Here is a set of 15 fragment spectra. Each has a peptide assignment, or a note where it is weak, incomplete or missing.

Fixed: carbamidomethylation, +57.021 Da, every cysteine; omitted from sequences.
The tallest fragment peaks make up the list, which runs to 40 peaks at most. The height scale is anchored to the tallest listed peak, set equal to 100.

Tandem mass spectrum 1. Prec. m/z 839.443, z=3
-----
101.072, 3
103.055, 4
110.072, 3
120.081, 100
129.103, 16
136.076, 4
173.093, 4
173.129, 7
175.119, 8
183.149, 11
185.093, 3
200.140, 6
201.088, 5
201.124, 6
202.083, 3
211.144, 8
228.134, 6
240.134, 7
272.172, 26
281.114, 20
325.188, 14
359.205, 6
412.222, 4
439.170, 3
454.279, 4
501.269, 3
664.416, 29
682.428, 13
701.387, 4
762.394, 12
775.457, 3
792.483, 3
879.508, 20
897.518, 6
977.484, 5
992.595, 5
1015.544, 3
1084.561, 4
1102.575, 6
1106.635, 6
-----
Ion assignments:
m/z 175.119: y1 +R
m/z 272.172: y2 +P
m/z 439.170: y3 +S(ph)
m/z 762.394: y6 +PLI
m/z 977.484: y8 +SQ
m/z 129.103: b2^2 +KK
m/z 501.269: b4 +ED
m/z 701.387: b6 +SI
m/z 1015.544: b9 +SLN
m/z 1102.575: b10 +S
m/z 454.279: y4-H3PO4
m/z 664.416: y6-H3PO4
m/z 879.508: y8-H3PO4
m/z 992.595: y9-H3PO4
m/z 1106.635: y10-H3PO4
m/z 1084.561: b10-H2O
m/z 325.188: internal PLN
m/z 412.222: internal LNSP
m/z 101.072: imm Q
Interpretation: KKEDSISLNSPLNISQPLIS(ph)PR
Match confidence: almost certain
Could also be: n/a

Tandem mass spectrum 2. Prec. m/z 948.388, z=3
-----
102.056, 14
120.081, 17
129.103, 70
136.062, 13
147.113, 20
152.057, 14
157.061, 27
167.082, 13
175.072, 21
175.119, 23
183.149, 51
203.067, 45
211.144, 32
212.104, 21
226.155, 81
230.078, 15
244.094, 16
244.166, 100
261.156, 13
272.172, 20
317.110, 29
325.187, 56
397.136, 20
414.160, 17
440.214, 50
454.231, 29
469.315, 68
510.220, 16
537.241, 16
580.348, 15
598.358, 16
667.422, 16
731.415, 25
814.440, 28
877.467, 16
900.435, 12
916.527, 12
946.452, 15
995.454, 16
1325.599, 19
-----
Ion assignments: nothing assigned
Interpretation: unassigned

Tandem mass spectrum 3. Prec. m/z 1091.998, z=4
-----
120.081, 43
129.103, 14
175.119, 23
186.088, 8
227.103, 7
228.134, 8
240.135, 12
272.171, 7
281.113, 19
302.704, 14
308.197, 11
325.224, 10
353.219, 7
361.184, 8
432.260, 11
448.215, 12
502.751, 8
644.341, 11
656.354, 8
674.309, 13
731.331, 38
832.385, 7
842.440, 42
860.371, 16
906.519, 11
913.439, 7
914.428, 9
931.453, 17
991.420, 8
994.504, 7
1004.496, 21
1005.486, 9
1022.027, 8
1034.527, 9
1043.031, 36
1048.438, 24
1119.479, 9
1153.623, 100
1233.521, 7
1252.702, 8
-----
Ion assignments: nothing assigned
Interpretation: no reliable match

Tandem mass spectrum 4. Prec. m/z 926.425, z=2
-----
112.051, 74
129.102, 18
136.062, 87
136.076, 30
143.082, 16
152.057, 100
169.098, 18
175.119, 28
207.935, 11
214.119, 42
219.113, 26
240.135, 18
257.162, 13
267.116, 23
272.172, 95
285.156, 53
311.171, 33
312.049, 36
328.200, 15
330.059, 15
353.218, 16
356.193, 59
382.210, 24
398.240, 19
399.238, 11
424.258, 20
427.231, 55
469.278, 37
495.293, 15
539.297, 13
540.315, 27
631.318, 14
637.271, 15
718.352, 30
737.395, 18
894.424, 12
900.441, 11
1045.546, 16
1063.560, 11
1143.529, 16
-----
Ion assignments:
m/z 175.119: y1 +R
m/z 272.172: y2 +P
m/z 637.271: y5 +PST(ph)
m/z 143.082: b2 +AA
m/z 214.119: b3 +A
m/z 285.156: b4 +A
m/z 356.193: b5 +A
m/z 427.231: b6 +A
m/z 540.315: b7 +L
m/z 539.297: y5-H3PO4
m/z 737.395: y7-H3PO4
m/z 1143.529: y10-H3PO4
m/z 257.162: a4
m/z 328.200: a5
m/z 399.238: a6
m/z 353.218: internal ALAP
Interpretation: AAAAAALAPQT(ph)PTPST(ph)PR
Match confidence: highly likely
Could also be: AAAAAALAPQT(ph)PTPS(ph)TPR [less likely]

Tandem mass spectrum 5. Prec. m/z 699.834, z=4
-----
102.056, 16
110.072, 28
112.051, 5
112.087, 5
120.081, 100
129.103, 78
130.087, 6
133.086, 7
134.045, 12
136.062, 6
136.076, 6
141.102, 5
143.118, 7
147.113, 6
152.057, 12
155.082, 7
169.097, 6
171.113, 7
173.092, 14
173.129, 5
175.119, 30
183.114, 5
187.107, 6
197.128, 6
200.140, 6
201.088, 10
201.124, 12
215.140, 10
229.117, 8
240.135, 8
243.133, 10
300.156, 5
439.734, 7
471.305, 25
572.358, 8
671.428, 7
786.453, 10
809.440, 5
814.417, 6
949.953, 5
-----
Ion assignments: nothing assigned
Interpretation: unidentified

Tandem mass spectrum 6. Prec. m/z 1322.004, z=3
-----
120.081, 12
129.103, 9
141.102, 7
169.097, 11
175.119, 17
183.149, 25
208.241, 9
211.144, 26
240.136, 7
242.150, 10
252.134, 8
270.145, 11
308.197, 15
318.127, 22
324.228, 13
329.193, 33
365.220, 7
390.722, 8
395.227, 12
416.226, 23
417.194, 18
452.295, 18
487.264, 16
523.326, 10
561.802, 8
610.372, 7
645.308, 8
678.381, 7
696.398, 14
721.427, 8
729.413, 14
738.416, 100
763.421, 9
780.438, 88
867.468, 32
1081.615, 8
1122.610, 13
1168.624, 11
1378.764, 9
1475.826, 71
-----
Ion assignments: nothing assigned
Interpretation: no peptide assigned

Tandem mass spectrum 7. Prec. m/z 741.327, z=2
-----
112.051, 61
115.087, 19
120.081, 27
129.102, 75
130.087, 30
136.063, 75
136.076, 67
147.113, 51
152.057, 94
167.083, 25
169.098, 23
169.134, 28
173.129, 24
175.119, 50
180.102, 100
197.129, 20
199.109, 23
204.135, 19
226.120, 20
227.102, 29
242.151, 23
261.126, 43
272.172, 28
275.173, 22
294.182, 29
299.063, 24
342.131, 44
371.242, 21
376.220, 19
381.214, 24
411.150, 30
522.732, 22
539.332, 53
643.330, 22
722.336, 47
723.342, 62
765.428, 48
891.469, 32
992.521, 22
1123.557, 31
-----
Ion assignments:
m/z 175.119: y1 +R
m/z 371.242: y3 +PV
m/z 539.332: y5 +PA
m/z 765.428: y7 +PE
m/z 261.126: b2 +IM(ox)
m/z 891.469: y9-H3PO4
m/z 992.521: y10-H3PO4
m/z 1123.557: y11-H3PO4
m/z 197.129: b2-CH4SO
Interpretation: IM(ox)MTGS(ph)PEPAPVR
Match confidence: highly likely
Could also be: IM(ox)MT(ph)GSPEPAPVR [less likely]

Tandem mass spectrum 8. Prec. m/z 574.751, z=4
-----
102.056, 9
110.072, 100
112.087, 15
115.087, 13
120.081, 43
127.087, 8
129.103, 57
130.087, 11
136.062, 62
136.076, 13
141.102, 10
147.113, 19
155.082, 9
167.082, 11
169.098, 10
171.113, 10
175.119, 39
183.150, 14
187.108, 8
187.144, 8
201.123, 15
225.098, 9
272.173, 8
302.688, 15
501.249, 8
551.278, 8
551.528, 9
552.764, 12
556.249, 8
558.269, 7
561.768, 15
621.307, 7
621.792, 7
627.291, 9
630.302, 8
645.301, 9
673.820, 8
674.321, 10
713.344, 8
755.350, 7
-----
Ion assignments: nothing assigned
Interpretation: unassigned

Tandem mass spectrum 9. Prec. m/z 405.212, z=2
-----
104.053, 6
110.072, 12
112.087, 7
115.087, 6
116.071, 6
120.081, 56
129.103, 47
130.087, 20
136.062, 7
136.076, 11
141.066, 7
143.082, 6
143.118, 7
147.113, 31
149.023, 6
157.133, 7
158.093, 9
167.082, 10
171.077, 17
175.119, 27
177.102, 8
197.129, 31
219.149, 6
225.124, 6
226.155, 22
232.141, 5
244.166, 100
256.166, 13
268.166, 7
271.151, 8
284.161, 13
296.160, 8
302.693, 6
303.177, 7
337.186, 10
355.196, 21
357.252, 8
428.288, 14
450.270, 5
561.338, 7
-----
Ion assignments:
m/z 147.113: y1 +K
m/z 244.166: y2 +P
m/z 357.252: y3 +L
m/z 428.288: y4 +A
m/z 129.103: y1-H2O
m/z 130.087: y1-NH3
m/z 226.155: y2-H2O
m/z 171.077: b2-H3PO4
m/z 284.161: b3-H3PO4
m/z 355.196: b4-H3PO4
Interpretation: S(ph)TLALPK
Match confidence: about even
Could also be: ST(ph)LALPK [about even]

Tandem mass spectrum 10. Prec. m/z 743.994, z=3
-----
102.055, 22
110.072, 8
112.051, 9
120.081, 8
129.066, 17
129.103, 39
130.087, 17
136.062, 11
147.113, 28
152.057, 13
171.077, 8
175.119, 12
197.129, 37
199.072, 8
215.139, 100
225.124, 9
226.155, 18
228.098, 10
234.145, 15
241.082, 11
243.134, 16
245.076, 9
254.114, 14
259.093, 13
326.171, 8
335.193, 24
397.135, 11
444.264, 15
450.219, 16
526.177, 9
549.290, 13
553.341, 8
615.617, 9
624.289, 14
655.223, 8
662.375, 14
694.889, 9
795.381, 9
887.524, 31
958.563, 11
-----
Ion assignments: nothing assigned
Interpretation: none found

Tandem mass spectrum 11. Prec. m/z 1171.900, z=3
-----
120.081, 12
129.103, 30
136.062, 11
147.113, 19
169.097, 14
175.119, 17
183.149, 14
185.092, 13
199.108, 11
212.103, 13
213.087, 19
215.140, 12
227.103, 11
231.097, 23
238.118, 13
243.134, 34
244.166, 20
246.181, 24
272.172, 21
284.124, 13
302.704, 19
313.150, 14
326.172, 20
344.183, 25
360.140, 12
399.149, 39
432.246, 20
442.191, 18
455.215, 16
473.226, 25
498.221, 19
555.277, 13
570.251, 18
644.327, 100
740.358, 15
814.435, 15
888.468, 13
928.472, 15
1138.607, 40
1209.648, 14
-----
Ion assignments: nothing assigned
Interpretation: unassigned

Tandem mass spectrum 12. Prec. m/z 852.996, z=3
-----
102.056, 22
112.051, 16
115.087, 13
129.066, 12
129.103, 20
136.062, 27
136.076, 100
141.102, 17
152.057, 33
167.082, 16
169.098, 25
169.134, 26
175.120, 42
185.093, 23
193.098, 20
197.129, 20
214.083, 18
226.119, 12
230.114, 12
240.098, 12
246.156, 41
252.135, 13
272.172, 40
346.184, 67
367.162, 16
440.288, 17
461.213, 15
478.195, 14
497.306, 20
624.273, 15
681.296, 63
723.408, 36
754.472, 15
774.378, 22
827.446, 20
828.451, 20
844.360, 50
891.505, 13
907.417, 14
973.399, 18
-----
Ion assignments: nothing assigned
Interpretation: no reliable match

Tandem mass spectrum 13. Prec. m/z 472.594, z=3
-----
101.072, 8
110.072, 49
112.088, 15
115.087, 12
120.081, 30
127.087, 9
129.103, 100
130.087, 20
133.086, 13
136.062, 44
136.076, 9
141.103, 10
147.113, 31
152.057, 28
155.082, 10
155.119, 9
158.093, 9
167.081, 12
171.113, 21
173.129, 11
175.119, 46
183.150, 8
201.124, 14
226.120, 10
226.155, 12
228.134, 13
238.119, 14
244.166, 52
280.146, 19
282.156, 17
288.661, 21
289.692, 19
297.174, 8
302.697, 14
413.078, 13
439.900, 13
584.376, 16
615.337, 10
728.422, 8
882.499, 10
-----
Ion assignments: nothing assigned
Interpretation: none found

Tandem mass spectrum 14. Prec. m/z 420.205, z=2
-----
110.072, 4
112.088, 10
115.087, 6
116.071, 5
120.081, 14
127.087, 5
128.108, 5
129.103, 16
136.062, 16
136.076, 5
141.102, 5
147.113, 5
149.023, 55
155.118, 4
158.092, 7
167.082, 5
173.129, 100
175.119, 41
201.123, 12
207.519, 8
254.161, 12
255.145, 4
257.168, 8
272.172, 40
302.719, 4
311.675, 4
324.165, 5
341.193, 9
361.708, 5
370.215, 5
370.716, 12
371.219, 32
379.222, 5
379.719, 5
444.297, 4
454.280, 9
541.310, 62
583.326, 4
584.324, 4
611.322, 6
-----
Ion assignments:
m/z 175.119: y1 +R
m/z 272.172: y2 +P
m/z 201.123: b2 +IS
m/z 158.092: y1-NH3
m/z 254.161: y2-H2O
m/z 255.145: y2-NH3
m/z 454.280: y4-H3PO4
m/z 541.310: y5-H3PO4
m/z 173.129: a2
m/z 371.219: prec-H3PO4^2
m/z 112.088: imm R-NH3
Interpretation: ISSS(ph)LPR
Match confidence: about even
Could also be: ISS(ph)SLPR [about even]

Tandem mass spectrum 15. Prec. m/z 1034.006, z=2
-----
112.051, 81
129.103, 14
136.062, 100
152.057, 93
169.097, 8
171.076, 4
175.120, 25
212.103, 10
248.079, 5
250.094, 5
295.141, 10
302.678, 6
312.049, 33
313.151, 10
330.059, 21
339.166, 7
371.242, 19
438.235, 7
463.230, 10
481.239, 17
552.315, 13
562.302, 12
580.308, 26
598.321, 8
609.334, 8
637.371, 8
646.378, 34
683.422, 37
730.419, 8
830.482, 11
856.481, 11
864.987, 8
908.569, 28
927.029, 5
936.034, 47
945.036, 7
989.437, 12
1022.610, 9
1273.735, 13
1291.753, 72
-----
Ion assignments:
m/z 175.120: y1 +R
m/z 371.242: y3 +PV
m/z 683.422: y6 +PSK
m/z 908.569: y8 +PK
m/z 1022.610: y9 +N
m/z 1291.753: y12 +PAT
m/z 646.378: y12^2
m/z 1273.735: y12-H2O
m/z 637.371: y12-H2O^2
m/z 730.419: y14-H3PO4^2
m/z 830.482: y16-H3PO4^2
m/z 212.103: b3-H3PO4
m/z 313.151: b4-H3PO4
m/z 481.239: internal PATNP
m/z 609.334: internal PATNPK
Interpretation: AAS(ph)TVS(ph)VPATNPKPSKPVR
Match confidence: highly likely
Could also be: AAST(ph)VS(ph)VPATNPKPSKPVR [less likely]

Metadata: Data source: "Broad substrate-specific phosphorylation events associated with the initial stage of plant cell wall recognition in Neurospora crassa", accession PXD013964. Derived from Neurospora crassa. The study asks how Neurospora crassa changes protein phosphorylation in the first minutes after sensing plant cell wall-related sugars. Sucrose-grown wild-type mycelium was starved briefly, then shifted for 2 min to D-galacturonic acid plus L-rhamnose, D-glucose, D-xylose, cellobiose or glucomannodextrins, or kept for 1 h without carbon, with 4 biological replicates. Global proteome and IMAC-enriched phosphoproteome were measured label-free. Instrument of acquisition: Q Exactive.